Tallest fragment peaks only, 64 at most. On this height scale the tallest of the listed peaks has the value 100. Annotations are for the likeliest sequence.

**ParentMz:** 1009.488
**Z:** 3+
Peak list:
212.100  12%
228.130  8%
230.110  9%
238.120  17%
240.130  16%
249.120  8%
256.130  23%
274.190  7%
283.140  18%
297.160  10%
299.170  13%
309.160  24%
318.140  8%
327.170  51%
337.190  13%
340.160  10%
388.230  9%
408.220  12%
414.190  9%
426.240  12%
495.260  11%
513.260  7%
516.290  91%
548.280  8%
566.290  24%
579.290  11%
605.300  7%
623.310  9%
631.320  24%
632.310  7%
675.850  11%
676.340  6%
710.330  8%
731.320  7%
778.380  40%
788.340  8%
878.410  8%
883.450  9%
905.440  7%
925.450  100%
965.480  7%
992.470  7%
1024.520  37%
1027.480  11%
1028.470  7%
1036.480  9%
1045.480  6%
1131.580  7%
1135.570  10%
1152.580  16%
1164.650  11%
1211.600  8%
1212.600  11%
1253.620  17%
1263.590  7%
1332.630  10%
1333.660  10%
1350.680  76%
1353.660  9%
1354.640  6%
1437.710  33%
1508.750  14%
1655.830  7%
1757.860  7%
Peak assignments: 925.450 (y8), 516.290 (y5), 1350.680 (y12), 327.170 (b4), 778.380 (y7), 1024.520 (y9), 1437.710 (y13), 309.160 (b4-H2O), 631.320 (y6), 566.290 (b7), 256.130 (b3), 283.140 (int(PGQ)), 1253.620 (y11), 238.120 (b3-H2O), 1152.580 (y10), 1508.750 (y14), 337.190 (int(PAPA)), 299.170 (a4), 675.850 (y12++), 495.260 (b6), 340.160 (int(GPGQ)), 1333.660 (y12-NH3), 1135.570 (y10-NH3), 623.310 (b8), 1036.480 (b12), 388.230 (y3), 228.130 (a3), 548.280 (b7-H2O), 274.190 (y2), 605.300 (b8-H2O), 905.440 (b11), 1655.830 (y15)
Sequence: ASPAPAAGPGQMSFTFASPTQVFFDGANVR, 0.99
Molecular formula: C136H200N36O41S | Share of listed intensity explained: 73% | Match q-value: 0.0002 | Residues whose order the peaks leave open: A1-P3, P5-A6, P9-Q11, S13-T15, G26-A27, V29-R30

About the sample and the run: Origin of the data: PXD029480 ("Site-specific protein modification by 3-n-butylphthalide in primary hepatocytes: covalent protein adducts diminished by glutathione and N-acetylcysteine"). Species of origin: Rattus norvegicus. The study compares the hepatotoxicity of 3-n-butylphthalide and its major metabolites in primary human and rat hepatocytes, and maps covalent protein adducts formed by the reactive metabolite 3-OH-NBP. It also tests whether glutathione or N-acetylcysteine reduces these adducts. The single deposited run appears to be a control sample from rat hepatocytes. Proteolytic enzyme: trypsin. Source instrument: Q Exactive HF-X.